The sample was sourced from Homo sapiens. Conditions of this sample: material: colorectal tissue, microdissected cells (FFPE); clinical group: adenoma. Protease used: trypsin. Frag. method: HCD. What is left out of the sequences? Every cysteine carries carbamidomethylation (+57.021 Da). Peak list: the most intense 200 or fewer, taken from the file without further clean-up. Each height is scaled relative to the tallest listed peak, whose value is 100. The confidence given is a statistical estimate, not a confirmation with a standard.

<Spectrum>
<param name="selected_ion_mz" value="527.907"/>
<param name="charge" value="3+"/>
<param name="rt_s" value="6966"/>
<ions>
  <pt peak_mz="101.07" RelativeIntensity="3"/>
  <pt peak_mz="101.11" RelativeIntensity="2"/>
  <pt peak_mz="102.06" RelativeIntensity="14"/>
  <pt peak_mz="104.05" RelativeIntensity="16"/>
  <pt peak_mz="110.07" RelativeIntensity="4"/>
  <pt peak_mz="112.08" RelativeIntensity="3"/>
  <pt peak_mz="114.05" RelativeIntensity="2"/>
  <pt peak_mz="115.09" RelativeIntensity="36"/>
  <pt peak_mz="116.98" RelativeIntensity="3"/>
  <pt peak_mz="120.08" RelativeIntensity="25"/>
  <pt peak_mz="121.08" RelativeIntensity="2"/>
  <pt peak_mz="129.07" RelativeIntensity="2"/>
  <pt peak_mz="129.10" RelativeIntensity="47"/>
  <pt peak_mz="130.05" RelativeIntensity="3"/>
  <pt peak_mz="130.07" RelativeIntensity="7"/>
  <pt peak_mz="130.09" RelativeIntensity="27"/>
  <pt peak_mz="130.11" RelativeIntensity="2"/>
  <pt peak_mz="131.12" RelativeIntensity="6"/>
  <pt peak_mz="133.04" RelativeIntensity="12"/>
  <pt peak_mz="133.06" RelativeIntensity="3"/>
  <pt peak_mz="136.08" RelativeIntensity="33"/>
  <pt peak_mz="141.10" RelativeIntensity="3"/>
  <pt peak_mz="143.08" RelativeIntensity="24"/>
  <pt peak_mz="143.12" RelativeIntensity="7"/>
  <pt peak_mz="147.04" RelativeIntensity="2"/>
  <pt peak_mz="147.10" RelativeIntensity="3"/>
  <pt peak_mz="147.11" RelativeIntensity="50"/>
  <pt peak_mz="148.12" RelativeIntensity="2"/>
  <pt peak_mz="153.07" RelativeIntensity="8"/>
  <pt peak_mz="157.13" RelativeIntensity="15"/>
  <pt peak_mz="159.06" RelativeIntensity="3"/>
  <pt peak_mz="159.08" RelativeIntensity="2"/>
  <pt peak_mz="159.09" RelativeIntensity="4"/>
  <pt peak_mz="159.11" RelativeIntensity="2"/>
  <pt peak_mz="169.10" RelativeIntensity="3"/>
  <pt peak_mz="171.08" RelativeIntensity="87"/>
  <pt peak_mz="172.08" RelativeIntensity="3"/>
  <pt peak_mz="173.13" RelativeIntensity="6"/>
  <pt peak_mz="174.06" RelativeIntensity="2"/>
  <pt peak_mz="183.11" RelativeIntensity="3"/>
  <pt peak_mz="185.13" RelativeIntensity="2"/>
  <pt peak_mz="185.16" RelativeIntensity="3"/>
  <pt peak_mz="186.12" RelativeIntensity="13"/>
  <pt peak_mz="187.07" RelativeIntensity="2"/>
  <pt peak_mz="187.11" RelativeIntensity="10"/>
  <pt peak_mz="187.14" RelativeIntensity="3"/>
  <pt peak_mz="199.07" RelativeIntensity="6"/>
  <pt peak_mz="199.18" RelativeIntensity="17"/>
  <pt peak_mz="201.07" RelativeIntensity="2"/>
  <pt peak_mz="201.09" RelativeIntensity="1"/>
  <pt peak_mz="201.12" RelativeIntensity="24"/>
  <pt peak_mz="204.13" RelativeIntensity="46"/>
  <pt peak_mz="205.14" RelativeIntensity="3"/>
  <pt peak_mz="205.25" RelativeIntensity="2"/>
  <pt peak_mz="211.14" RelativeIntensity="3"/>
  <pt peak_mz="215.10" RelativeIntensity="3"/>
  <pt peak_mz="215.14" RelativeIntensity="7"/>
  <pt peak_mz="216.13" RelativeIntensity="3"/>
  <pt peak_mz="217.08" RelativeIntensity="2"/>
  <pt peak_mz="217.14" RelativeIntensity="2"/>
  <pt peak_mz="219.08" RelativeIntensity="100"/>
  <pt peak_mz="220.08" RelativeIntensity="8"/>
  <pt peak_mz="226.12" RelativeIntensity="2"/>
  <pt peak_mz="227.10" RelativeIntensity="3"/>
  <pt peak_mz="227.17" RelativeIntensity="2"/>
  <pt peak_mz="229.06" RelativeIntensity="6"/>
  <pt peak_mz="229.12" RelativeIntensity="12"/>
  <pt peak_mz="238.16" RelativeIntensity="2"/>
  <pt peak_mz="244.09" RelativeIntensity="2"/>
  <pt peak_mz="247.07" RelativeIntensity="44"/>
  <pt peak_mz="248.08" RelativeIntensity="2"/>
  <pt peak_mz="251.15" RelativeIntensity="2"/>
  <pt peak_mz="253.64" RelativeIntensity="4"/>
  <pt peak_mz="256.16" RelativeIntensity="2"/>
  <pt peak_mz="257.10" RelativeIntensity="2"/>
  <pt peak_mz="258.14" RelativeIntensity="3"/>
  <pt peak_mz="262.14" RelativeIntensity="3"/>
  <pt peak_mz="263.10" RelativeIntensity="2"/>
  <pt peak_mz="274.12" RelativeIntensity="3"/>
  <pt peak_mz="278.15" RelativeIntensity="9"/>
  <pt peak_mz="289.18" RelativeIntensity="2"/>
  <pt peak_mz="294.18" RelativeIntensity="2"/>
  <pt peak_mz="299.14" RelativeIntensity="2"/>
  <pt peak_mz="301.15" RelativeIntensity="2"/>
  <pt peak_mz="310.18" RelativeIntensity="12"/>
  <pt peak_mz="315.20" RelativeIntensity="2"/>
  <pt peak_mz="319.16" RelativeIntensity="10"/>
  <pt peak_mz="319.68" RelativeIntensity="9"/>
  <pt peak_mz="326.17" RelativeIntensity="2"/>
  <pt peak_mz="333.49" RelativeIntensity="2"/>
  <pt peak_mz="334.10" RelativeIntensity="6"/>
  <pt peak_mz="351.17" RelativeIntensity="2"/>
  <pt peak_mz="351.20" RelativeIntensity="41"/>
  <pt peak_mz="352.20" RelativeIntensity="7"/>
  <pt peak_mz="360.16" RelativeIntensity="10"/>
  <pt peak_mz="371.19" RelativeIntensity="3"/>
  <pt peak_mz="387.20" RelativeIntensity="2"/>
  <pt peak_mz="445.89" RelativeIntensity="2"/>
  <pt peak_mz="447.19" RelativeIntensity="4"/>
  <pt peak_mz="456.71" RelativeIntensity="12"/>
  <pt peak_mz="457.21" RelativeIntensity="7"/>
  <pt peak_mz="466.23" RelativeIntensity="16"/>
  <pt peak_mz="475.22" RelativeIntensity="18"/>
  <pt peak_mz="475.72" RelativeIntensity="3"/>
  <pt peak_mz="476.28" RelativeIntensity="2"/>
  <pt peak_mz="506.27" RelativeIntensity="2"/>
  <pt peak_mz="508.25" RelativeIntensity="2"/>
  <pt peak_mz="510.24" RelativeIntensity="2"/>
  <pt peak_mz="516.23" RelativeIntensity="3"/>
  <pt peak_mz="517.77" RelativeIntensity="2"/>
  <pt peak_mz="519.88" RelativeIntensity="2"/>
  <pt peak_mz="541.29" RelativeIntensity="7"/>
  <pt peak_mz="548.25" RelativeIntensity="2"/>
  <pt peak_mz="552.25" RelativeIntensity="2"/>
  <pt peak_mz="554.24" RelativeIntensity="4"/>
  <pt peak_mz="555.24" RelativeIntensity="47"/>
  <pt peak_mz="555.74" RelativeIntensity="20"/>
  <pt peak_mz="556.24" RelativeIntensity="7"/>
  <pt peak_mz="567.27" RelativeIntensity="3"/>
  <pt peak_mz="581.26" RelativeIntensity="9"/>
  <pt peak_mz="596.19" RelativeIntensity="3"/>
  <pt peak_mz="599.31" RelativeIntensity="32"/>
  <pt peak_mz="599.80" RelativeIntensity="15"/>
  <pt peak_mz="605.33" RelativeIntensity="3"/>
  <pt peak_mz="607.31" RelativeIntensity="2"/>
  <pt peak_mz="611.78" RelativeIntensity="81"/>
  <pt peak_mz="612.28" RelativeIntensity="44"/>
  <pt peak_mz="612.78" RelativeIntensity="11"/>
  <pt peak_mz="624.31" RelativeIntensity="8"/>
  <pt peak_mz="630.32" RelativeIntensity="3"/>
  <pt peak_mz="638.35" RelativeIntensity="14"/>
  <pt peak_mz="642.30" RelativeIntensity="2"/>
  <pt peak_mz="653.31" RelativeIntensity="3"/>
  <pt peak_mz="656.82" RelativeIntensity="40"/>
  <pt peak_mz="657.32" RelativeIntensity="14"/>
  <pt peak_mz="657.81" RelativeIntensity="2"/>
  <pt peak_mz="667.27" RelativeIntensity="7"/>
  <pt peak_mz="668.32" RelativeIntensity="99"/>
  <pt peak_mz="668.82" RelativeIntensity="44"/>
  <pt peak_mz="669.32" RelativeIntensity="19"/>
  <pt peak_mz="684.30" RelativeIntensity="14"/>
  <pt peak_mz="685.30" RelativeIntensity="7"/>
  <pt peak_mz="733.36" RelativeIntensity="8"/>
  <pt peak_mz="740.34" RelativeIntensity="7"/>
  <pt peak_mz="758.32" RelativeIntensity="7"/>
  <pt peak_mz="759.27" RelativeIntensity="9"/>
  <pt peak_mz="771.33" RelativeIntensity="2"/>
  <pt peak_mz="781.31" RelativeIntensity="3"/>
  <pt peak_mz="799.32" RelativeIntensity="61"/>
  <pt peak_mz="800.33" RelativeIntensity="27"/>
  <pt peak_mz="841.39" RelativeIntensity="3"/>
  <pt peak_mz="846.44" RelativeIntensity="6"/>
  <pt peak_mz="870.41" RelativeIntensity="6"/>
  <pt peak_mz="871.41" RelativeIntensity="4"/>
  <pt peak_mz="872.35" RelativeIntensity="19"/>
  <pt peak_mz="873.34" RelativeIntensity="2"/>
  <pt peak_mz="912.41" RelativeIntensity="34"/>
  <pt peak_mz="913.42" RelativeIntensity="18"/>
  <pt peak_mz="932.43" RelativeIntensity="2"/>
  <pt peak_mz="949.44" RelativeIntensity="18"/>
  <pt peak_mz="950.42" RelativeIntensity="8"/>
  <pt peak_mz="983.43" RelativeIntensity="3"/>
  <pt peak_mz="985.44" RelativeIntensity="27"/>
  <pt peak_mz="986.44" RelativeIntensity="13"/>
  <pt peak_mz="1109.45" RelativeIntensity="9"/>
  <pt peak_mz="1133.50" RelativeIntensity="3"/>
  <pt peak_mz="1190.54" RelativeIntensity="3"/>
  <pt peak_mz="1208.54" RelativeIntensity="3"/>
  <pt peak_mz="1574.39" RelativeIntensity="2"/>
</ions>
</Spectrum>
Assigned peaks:
- 147.11: y1
- 204.13: y2
- 351.20: y3
- 466.23: y4
- 581.26: y5
- 949.44: y8
- 475.22: y8(2+)
- 555.24: y9(2+)
- 611.78: y10(2+)
- 668.32: y11(2+)
- 445.89: y11(3+)
- 247.07: b2
- 360.16: b3
- 129.10: y1-H2O
- 130.09: y1-NH3
- 186.12: y2-H2O
- 187.11: y2-NH3
- 229.06: b2-H2O
- 983.43: b8-H2O
- 219.08: a2
- 199.18: int. LL-CO
- 227.17: int. LL
- 263.10: int. DF
- 274.12: int. LC
- 387.20: int. LLC
- 101.11: immonium K
- 104.05: immonium M
- 120.08: immonium F
- 133.04: immonium C(cam)
- 121.08: immonium F M+1
- 148.12: y1 M+1
- 205.14: y2 M+1
- 220.08: a2 M+1
- 248.08: b2 M+1
- 352.20: y3 M+1
- 475.72: y8(2+) M+1
- 555.74: y9(2+) M+1
- 556.24: y9(2+) M+2
- 612.28: y10(2+) M+1
- 668.82: y11(2+) M+1
- 669.32: y11(2+) M+2
Best match: DMLLCPRDDDFGK - 99%
Calculated mass: 1580.6963 Da
Share of listed intensity explained: 48%
Bonds covered: 9 of 12
From protein: Zinc finger CCCH domain-containing protein 7B (ZC3H7B, Q9UGR2)
Protein positions: 936-948
Protein's organism: Homo sapiens
Measured neutral mass: 1580.699 Da